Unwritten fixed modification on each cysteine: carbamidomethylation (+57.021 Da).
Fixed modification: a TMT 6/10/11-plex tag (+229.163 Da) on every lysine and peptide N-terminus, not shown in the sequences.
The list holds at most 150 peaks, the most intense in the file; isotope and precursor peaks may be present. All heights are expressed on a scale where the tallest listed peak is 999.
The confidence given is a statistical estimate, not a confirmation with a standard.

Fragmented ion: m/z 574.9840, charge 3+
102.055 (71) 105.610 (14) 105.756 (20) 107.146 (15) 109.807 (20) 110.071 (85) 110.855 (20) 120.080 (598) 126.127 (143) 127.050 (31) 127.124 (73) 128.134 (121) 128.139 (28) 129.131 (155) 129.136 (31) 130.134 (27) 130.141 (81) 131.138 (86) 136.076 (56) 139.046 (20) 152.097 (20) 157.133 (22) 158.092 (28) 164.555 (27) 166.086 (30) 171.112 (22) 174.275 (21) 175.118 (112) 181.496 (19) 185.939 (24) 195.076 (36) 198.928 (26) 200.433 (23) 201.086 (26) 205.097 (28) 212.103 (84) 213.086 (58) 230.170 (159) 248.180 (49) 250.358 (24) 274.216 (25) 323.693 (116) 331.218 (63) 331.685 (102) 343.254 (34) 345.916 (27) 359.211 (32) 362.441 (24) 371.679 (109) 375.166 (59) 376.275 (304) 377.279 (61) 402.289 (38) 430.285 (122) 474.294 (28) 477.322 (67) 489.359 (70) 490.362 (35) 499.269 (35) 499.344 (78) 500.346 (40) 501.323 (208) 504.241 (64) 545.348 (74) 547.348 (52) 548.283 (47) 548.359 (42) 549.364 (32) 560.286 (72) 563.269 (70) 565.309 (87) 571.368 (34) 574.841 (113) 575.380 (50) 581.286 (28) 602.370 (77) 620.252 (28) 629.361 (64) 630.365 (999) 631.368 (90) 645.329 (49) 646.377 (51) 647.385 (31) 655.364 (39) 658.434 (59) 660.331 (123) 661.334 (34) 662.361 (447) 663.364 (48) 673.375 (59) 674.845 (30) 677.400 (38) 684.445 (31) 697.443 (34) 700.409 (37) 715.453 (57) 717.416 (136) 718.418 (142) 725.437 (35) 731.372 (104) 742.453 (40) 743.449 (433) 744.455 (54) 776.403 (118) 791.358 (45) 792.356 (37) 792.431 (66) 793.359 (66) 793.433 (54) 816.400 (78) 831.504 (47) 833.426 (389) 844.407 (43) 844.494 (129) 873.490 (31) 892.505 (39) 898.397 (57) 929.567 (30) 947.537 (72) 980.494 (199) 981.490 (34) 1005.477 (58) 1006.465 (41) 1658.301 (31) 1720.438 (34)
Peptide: TVAEIFGNPNYLR
Reliability: almost certain, 99%
Chemical formula: C76[13C]4H124N19[15N]O22 | Monoisotopic mass: 1721.9304 Da | Explained intensity: 58% | Cleavages seen: 10 of 12 | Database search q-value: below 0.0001 | Protein: 26S proteasome non-ATPase regulatory subunit 5 (PSMD5, A0ABI7X074) | Protein's organism: Felis catus | Neutral mass: 1721.930 Da | Order not shown by the fragments: N10-L12
Fragment ions:
175.118: y1
565.309: y4
662.361: y5
331.685: y5^2+
776.403: y6
833.426: y7
980.494: y8
331.218: b1
430.285: b2
501.323: b3
630.365: b4
743.449: b5
947.537: b7
158.092: y1-17
548.283: y4-17
645.329: y5-17
816.400: y7-17
725.437: b5-18
402.289: a2
602.370: a4
715.453: a5
171.112: int. VA
201.086: int. AE
205.097: int. FG
212.103: int. NP
375.166: int. PNY
102.055: imm(E)
120.080: imm(F)
136.076: imm(Y)
230.170: tag ion
126.127: tag reporter
127.124: tag reporter
128.134: tag reporter
128.139: tag reporter
129.131: tag reporter
129.136: tag reporter
130.134: tag reporter
130.141: tag reporter
131.138: tag reporter
631.368: b4 13C
663.364: y5 13C
744.455: b5 13C
981.490: y8 13C

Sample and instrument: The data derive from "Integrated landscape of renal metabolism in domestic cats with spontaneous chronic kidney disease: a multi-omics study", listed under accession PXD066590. This sample is of Felis catus origin. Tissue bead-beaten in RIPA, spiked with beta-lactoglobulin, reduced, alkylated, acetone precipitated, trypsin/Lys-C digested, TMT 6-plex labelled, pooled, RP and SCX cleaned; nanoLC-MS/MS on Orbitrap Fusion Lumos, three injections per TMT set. Sample conditions: material: kidney medulla. Digestion of the proteins employed trypsin. These spectra were measured on Orbitrap Fusion Lumos.